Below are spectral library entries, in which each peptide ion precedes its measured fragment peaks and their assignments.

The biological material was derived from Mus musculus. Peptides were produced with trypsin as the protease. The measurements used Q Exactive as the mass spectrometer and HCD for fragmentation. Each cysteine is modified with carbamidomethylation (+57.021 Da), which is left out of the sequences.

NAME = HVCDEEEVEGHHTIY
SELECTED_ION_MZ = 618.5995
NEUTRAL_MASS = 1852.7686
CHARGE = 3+
M/Z | Height | label
:--- | :--- | :---
129.103 | 303 | 
130.087 | 127 | 
136.076 | 516 | Imm-Y
147.113 | 237 | 
159.114 | 126 | 
165.055 | 326 | 
171.150 | 210 | 
175.120 | 306 | 
182.081 | 558 | y1
187.145 | 201 | internal TI-CO
199.145 | 125 | 
209.140 | 705 | a2
215.140 | 459 | internal TI
229.119 | 118 | internal EV
230.114 | 490 | 
237.135 | 868 | b2
239.115 | 211 | internal HT
241.083 | 196 | internal EE-H2O
242.187 | 172 | 
243.133 | 349 | 
256.130 | 153 | 
259.093 | 149 | internal EE
275.126 | 136 | internal HH
288.144 | 150 | 
295.168 | 146 | y2
357.179 | 157 | 
358.180 | 173 | 
377.183 | 303 | 
389.258 | 191 | 
433.196 | 137 | internal GHHT
497.243 | 141 | 
512.193 | 351 | b4
521.213 | 151 | 
543.250 | 156 | 
548.909 | 251 | 
552.261 | 245 | 
609.312 | 119 | 
610.828 | 146 | 
641.236 | 651 | b5
661.266 | 157 | b11++
675.328 | 152 | 
715.797 | 152 | 
727.357 | 191 | y6
729.795 | 292 | b12++
758.311 | 255 | 
758.813 | 377 | 
770.278 | 707 | b6
771.291 | 631 | 
771.813 | 306 | 
774.383 | 128 | 
780.303 | 383 | b13++
780.810 | 416 | b13++ M+1
781.324 | 301 | 
827.853 | 167 | b14-H2O++
856.396 | 406 | y7
875.441 | 177 | 
876.457 | 484 | 
877.450 | 548 | 
899.323 | 1000 | b7
955.473 | 118 | y8
992.500 | 238 | 
993.474 | 167 | 
998.389 | 171 | b8
1321.527 | 139 | b11
Reliability: 99%

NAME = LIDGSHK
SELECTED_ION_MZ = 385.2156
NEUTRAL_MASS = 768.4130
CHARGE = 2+
M/Z | Height | label
:--- | :--- | :---
56.050 | 25 | 
58.066 | 53 | 
60.045 | 37 | Imm-S
60.056 | 61 | 
70.066 | 569 | 
72.081 | 117 | 
74.060 | 172 | 
84.045 | 106 | 
84.081 | 304 | Imm-K-NH3
86.060 | 18 | 
86.097 | 1000 | Imm-L/I
87.079 | 23 | 
88.040 | 18 | Imm-D
92.169 | 32 | 
100.076 | 35 | 
101.071 | 21 | 
102.055 | 38 | 
110.072 | 227 | Imm-H
112.087 | 33 | 
116.071 | 19 | 
117.103 | 20 | 
120.081 | 23 | 
128.071 | 19 | 
129.066 | 20 | 
129.102 | 248 | y1-H2O
130.087 | 69 | y1-NH3
133.043 | 18 | 
136.076 | 35 | 
141.103 | 23 | 
143.118 | 44 | 
147.113 | 129 | y1
155.082 | 24 | 
156.077 | 28 | 
157.097 | 18 | 
158.092 | 18 | 
173.128 | 23 | 
175.119 | 146 | 
199.181 | 491 | a2
225.098 | 29 | internal SH
227.176 | 68 | b2
244.166 | 23 | 
252.074 | 88 | 
266.161 | 28 | y2-H2O
272.172 | 23 | 
284.172 | 50 | y2
287.209 | 25 | 
300.130 | 20 | 
301.224 | 18 | 
315.203 | 82 | 
329.221 | 58 | 
331.197 | 19 | 
366.222 | 36 | 
366.421 | 36 | 
371.205 | 22 | y3
379.135 | 19 | 
397.148 | 50 | internal DGSH
415.158 | 24 | 
428.225 | 76 | y4
447.276 | 22 | 
453.786 | 24 | 
525.242 | 33 | y5-H2O
542.291 | 19 | 
543.253 | 277 | y5
656.339 | 89 | y6
Reliability: 99%